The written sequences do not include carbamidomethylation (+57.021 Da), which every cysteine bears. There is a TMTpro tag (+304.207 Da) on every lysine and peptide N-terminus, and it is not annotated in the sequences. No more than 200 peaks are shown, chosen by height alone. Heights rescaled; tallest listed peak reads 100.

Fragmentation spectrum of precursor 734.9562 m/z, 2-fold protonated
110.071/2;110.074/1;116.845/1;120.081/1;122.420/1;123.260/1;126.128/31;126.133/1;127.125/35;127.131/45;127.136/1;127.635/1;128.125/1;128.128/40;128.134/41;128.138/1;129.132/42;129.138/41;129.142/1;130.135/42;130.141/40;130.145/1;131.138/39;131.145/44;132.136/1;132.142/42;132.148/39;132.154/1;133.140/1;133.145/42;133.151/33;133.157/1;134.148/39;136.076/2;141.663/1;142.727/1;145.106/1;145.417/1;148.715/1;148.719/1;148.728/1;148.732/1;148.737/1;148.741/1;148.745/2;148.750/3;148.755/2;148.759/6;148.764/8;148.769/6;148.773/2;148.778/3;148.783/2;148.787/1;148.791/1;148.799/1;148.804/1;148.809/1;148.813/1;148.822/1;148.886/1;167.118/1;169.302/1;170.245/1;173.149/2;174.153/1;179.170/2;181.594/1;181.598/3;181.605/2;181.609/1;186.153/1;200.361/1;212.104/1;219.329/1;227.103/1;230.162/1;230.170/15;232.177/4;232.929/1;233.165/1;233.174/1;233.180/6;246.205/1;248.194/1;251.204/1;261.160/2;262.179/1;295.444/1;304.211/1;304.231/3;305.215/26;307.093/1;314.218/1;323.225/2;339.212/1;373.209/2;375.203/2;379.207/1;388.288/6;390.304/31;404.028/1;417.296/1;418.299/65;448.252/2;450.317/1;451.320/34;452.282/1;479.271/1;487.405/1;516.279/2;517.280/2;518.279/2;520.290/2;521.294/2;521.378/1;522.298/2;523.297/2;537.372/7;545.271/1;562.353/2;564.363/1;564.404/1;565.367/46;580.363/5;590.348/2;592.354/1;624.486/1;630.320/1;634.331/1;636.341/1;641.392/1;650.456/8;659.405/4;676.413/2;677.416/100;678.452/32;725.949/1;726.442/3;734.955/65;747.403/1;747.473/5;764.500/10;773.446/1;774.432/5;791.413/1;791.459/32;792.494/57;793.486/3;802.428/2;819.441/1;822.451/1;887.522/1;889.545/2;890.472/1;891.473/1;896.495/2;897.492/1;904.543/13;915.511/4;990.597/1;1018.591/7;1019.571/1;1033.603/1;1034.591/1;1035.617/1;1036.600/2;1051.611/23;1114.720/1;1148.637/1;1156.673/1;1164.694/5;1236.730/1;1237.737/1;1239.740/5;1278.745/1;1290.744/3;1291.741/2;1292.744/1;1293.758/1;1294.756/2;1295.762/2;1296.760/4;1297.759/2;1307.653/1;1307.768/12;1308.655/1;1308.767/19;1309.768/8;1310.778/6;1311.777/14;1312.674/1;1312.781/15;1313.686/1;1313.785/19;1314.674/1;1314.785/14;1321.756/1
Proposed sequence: IFLNPEK
Estimated confidence: firm
Mods: only the fixed ones; Molecular formula: C57[13C]14H115N11[15N]4O17; Mass error: +2.2 ppm; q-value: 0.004; Order not fixed by the main ion series: none
Annotation: immonium F at 120.081; tag reporter at 126.128; tag reporter at 126.133; tag reporter at 127.125; tag reporter at 127.131; tag reporter at 127.136; tag reporter at 128.125; tag reporter at 128.128; tag reporter at 128.134; tag reporter at 128.138; tag reporter at 129.132; tag reporter at 129.138; tag reporter at 129.142; tag reporter at 130.135; tag reporter at 130.141; tag reporter at 130.145; tag reporter at 131.138; tag reporter at 131.145; tag reporter at 132.136; tag reporter at 132.142; tag reporter at 132.148; tag reporter at 132.154; tag reporter at 133.140; tag reporter at 133.145; tag reporter at 133.151; tag reporter at 133.157; tag reporter at 134.148; int(NP) at 212.104; int(PE) at 227.103; int(FL-CO) at 233.165; int(FL) at 261.160; cleaved tag at 305.215; int(FLN) at 375.203; a1 at 390.304; b1 at 418.299; y1 at 451.320; a2 at 537.372; y2-H2O at 562.353; b2 at 565.367; y2 at 580.363; a3 at 650.456; y3-H2O at 659.405; y3 at 677.416; b3 at 678.452; parent-H2O++ at 725.949; parent-NH3++ at 726.442; parent++ at 734.955; a4 at 764.500; y4-H2O at 773.446; y4-NH3 at 774.432; y4 at 791.459; b4 at 792.494; y5-NH3 at 887.522; b5 at 889.545; y5 at 904.543; a6 at 990.597; b6 at 1018.591; y6-H2O at 1033.603; y6-NH3 at 1034.591; y6 at 1051.611

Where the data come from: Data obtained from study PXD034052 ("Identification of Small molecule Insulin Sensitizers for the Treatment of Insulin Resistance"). The sample was taken from Mus musculus. Conditions of this sample: multiplex: pooled TMTpro-16plex channels of mixed experimental conditions. The protease here was trypsin. Instrument used: Orbitrap Eclipse. Fragmentation used: HCD.